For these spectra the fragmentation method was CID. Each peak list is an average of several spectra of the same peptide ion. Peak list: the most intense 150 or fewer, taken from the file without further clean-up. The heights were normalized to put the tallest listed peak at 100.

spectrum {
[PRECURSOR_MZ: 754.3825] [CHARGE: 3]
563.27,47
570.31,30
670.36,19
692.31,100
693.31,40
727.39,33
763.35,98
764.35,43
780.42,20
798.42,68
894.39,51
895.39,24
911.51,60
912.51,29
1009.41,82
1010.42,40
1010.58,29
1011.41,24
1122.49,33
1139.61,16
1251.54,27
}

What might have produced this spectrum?
LQSLVDAALVELDMAEDATTR (99%)

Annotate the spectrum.
563.27: y5 | 692.31: y6 | 693.31: y6 M+1 | 727.39: b7 | 763.35: y7 | 764.35: y7 M+1 | 780.42: b8-H2O | 798.42: b8 | 894.39: y8 | 895.39: y8 M+1 | 911.51: b9 | 912.51: b9 M+1 | 1009.41: y9 | 1010.42: y9 M+1 | 1010.58: b10 | 1011.41: y9 M+2 | 1122.49: y10 | 1139.61: b11 | 1251.54: y11

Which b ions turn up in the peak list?
b7, b8, b9, b10 and b11.

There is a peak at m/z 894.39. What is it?
m/z 894.39 is due to y8, that is, the last 8 residues (MAEDATTR), charge 1+.

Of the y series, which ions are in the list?
y5, y6, y7, y8, y9, y10 and y11.